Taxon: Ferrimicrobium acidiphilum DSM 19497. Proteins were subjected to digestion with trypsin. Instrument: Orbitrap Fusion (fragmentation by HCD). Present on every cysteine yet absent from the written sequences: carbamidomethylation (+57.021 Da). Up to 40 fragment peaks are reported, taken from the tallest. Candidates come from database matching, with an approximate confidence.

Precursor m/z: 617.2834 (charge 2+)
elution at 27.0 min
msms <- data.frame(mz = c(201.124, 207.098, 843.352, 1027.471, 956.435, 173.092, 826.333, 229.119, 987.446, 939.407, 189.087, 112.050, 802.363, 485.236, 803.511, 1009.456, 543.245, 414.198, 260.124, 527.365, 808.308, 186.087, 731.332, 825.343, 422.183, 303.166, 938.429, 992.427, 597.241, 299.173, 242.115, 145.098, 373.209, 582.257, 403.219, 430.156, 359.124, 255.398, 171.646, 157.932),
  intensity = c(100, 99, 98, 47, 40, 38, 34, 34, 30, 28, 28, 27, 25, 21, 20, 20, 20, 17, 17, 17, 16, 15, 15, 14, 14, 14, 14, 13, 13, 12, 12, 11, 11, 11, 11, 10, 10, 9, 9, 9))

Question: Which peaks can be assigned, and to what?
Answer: y2 (207.098), b2 (229.119), b4 (414.198), b5 (485.236), b8 (843.352), b9 (956.435), b10 (1027.471), y2-H2O (189.087), y3-H2O (260.124), y4-H2O (373.209), y8-H2O (802.363), y10-H2O (987.446), b6-NH3 (582.257), b8-H2O (825.343), b9-H2O (938.429), b9-NH3 (939.407), b10-H2O (1009.456), a2 (201.124), int. AT-CO (145.098), int. AT (173.092), int. GQ (186.087), int. LGQ (299.173), int. ANDE (430.156)

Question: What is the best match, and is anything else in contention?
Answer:
#1 DLGQANDEIATS [very high]

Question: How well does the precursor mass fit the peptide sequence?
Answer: The computed m/z is 617.2833; the error is therefore +0.1 ppm.

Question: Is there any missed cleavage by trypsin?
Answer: No missed sites.

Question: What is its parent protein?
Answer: Inorganic pyrophosphatase (ppa, A0A0D8FST2), residues 143 to 154.

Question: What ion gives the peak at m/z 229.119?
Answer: The identity of the m/z 229.119 peak is b2: the first 2 residues (DL), charge 1+.